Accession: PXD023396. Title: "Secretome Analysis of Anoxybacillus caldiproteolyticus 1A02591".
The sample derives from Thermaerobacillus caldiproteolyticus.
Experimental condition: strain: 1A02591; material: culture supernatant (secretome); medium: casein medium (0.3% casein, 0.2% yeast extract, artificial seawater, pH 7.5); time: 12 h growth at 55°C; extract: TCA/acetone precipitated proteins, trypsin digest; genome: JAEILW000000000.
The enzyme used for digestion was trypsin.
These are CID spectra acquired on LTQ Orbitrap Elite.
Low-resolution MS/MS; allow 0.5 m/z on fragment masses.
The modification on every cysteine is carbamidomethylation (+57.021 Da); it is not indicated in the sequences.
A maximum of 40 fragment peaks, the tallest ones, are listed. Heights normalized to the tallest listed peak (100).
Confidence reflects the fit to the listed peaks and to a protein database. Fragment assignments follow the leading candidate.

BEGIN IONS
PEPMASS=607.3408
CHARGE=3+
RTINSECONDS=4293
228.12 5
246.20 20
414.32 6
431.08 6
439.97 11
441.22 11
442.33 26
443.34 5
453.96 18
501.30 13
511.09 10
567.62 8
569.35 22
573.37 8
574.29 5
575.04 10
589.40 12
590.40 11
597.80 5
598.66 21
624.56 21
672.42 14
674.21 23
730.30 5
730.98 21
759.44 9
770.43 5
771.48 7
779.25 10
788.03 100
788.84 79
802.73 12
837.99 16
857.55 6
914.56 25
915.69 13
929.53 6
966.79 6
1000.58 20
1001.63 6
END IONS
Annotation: 246.20 = y_2 +VK | 857.55 = y_9 | 914.56 = y_10 +G | 575.04 = y_12++ +PH | 759.44 = y_15++ +LRV | 802.73 = y_16++ +S | 569.35 = y_17+++ +T | 672.42 = b_6 | 453.96 = b_8++ +PH | 511.09 = b_10++ +GG | 567.62 = b_12++ +GG | 674.21 = b_14++ +IV | 730.30 = b_15++ +L | 788.03 = b_16++ +D | 228.12 = y_2-H2O | 573.37 = y_5 or b_5 | 624.56 = y_13++ or b_13++ | 915.69 = y_10 iso1
Potential peptides:
1. DTSLRVPHGGGGIVLDVK (0.99)
Modified residues: none
Elemental formula: C79H134N24O25
Monoisotopic mass: 1818.9952 Da
Precursor error: +2.9 ppm
Intensity explained: 51%
Protein: DNA-directed RNA polymerase subunit beta (rpoB, A0A7W0BZG7)
Residues whose order the peaks leave open: L4-V6, P7-H8, I13-V14, V17-K18